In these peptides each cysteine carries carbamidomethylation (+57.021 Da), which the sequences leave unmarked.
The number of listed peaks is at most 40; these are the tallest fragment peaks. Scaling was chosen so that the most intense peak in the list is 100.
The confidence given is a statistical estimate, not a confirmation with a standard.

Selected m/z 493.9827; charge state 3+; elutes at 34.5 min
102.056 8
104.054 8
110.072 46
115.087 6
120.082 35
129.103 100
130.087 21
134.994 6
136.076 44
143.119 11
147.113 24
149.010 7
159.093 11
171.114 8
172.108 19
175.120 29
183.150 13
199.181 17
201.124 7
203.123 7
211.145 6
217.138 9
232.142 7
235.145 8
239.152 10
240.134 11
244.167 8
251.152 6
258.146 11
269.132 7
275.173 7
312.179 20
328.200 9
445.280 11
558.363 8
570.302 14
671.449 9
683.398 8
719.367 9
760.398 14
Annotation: y1 +K at 147.113, y2 +Q at 275.173, y4 +GI at 445.280, y5 +I at 558.363, y6 +L at 671.449, y1-18 at 129.103, y1-17 at 130.087, y2-17 at 258.146, b2-18 at 239.152, b2-17 at 240.134, b2-18^2+ at 120.082
Top candidate: QKVDKPILIGIQK - probable, 90%
Modifications: none
Chemical formula: C68H122N18O18
Monoisotopic mass: 1478.9184 Da
Backbone bonds with an ion: 5 of 12
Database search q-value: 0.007
Taxon: Kuenenia stuttgartiensis
Neutral mass: 1478.926 Da
Order taken from the database: Q1-I7, G10-I11

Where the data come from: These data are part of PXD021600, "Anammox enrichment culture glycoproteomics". Organisms in this study: Candidatus Kuenenia stuttgartensis and Candidatus Brocadia sapporoensis. Protease: trypsin. Note that the data were acquired on Q Exactive with HCD fragmentation.